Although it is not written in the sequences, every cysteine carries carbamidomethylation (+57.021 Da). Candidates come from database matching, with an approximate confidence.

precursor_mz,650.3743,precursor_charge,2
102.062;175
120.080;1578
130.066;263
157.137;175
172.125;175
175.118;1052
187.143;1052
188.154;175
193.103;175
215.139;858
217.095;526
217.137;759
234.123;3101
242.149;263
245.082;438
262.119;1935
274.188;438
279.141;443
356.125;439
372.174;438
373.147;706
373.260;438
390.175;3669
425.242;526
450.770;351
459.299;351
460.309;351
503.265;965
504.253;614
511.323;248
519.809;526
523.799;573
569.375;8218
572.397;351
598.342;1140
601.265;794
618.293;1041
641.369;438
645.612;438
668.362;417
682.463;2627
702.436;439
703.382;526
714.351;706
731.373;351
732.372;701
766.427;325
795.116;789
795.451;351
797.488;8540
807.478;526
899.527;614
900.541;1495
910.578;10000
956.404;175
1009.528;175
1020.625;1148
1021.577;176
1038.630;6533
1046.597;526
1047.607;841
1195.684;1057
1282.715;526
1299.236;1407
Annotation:
175.118 → y1
274.188 → y2
373.260 → y3
569.375 → y5
682.463 → y6
797.488 → y7
910.578 → y8
1038.630 → y9
519.809 → y9^2
262.119 → b2
390.175 → b3
503.265 → b4
618.293 → b5
731.373 → b6
1020.625 → y9-H2O
373.147 → b3-NH3
601.265 → b5-NH3
714.351 → b6-NH3
1009.528 → b9-NH3
234.123 → a2
703.382 → a6
641.369 → prec-H2O^2
242.149 → int QL
425.242 → int DIPV
120.080 → imm. F
Sequences that fit: {"NFQLDIPVVVR": "firm"}
Modifications: none; Elemental formula: C60H98N16O16; Share of listed intensity explained: 73%; Cleavages seen: 8 of 10; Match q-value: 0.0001; Observed mass: 1298.734 Da; Order not fixed by the main ion series: N1-F2, P7-V8

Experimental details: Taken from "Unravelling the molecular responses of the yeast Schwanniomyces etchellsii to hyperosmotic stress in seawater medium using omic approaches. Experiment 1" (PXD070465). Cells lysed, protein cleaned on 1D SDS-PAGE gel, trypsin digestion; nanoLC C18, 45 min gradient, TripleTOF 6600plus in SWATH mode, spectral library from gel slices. The sample: organism: Schwanniomyces etchellsii; strain: CECT 11406; material: yeast cells. Proteolytic enzyme: trypsin. Measurements were performed with TripleTOF 6600+ as the instrument.